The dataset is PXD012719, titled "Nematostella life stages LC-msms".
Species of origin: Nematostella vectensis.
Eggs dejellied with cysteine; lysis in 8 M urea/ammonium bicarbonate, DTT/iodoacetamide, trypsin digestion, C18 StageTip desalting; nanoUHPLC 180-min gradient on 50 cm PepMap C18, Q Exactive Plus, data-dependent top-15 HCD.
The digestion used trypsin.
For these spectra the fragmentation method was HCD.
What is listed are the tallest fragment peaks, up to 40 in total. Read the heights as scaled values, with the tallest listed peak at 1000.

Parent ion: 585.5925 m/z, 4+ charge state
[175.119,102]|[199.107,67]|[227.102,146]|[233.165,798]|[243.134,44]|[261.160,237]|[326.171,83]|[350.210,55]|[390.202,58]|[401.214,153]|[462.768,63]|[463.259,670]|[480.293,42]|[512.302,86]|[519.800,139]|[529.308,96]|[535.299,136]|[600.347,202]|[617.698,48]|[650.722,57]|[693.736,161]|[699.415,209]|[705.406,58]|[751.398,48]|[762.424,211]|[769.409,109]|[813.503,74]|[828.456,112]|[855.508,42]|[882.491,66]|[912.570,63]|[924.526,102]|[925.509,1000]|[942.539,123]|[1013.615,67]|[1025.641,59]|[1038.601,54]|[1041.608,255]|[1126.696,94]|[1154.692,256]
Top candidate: FLEVLRPFISVLPEVAKPER, 99%
Formula: C111H179N27O28
Calculated mass: 2338.3413 Da
Precursor error: -0.2 ppm
Cleavages seen: 12 of 19
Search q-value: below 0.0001
From protein: Translocon Sec61/SecY plug domain-containing protein (NEMVEDRAFT_v1g190623, A7SJW4)
Location: 5-24
Species: Nematostella vectensis
Precursor neutral mass: 2338.341 Da
What each peak is: 175.119: y1 | 401.214: y3 | 529.308: y4 | 600.347: y5 | 699.415: y6 | 350.210: y6++ | 828.456: y7 | 925.509: y8 | 463.259: y8++ | 1038.601: y9 | 519.800: y9++ | 617.698: y16+++ | 650.722: y17+++ | 693.736: y18+++ | 261.160: b2 | 390.202: b3 | 855.508: b7 | 233.165: a2 | 199.107: PE-CO internal | 227.102: PE internal | 243.134: LE internal | 326.171: PEV internal